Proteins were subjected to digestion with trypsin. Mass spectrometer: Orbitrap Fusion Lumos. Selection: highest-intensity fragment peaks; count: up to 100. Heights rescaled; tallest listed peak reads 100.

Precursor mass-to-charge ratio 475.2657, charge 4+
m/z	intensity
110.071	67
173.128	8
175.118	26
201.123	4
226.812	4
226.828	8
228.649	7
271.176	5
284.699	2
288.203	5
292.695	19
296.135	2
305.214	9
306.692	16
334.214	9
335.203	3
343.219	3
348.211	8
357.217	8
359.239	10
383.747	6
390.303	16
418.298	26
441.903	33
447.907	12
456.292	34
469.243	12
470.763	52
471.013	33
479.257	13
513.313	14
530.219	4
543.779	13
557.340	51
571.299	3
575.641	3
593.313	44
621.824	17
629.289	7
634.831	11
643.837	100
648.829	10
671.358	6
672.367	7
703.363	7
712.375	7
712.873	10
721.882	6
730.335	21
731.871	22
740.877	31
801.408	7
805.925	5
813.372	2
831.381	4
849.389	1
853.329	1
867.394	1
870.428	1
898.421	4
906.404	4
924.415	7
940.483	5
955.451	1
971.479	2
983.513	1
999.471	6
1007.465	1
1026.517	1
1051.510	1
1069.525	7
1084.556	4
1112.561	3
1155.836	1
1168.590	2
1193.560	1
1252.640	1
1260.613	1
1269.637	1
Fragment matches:
mz,ion
110.071,immonium H
173.128,internal TV-CO
175.118,y_1+
201.123,internal TV
228.649,y_4++
271.176,y_2-NH3+
288.203,y_2+
296.135,internal GHT
305.214,cleaved tag
306.692,b_3++
348.211,b_4-H2O++
357.217,b_4++
359.239,y_3+
390.303,a_1+
418.298,b_1+
447.907,b_9+++
456.292,y_4+
470.763,p-H2O++++
471.013,p-NH3++++
479.257,y_8++
530.219,internal ERED
543.779,y_9++
557.340,y_5+
593.313,y_10++
634.831,y_11-H2O++
643.837,y_11++
671.358,b_9++
672.367,y_6+
703.363,y_12-H2O++
712.873,b_10-H2O++
721.882,b_10++
731.871,y_13-H2O++
740.877,y_13++
801.408,y_7+
805.925,b_12++
940.483,y_8-NH3+
1069.525,y_9-NH3+
1168.590,y_10-NH3+
1269.637,y_11-NH3+
Potential peptides:
* [+304.2071]-IGHTVEREDTPAIR, 99%
Theoretical neutral mass: 1897.0342 Da; Mass error: -0.3 ppm; Bond coverage: 12 of 13; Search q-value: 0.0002; Neutral mass: 1897.034 Da